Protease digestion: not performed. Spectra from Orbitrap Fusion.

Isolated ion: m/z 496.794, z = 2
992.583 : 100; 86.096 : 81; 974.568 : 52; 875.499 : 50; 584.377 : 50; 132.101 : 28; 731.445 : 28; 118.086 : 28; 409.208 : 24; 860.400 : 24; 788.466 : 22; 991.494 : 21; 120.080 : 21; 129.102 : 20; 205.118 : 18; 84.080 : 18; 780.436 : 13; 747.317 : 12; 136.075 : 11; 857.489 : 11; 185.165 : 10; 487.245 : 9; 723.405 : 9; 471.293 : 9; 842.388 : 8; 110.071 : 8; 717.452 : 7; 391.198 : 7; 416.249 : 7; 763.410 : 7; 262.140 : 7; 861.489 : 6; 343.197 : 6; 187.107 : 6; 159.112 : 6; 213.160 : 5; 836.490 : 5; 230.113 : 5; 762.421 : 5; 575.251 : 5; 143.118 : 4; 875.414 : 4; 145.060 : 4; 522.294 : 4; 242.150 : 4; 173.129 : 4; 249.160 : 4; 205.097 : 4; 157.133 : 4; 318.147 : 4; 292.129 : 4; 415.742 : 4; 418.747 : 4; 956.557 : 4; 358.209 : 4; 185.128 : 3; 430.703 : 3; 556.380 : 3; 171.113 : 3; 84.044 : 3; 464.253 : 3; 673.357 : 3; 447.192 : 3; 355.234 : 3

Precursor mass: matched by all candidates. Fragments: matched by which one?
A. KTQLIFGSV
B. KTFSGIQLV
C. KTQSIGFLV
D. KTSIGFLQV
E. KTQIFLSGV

Pick A, KTQLIFGSV. Looking at matched b and y ions, we get 11 for A, 4 for B, 4 for C, 2 for D and 7 for E.

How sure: 0.99
Assignments:
m/z 992.583: precursor
m/z 86.096: immonium L/I
m/z 875.499: b8
m/z 584.377: b5
m/z 731.445: b6
m/z 118.086: y1
m/z 409.208: y4
m/z 788.466: b7
m/z 120.080: immonium F
m/z 205.118: y2
m/z 84.080: immonium K-NH3
m/z 857.489: b8-H2O
m/z 471.293: b4
m/z 391.198: y4-H2O
m/z 262.140: y3
m/z 343.197: internal TQL
m/z 187.107: y2-H2O
m/z 230.113: internal TQ
m/z 145.060: internal GS
m/z 522.294: y5
m/z 242.150: internal QL
m/z 205.097: internal FG
m/z 292.129: internal FGS
m/z 358.209: b3
m/z 556.380: a5
m/z 84.044: immonium Q-NH3
m/z 355.234: internal QLI
Further peaks fit a co-eluting peptide: GLM(+15.99)EQGGGLL [z=2] - y1 132.101, b2 171.113, b3 318.147, y5 416.249, b4 447.192, b5 575.251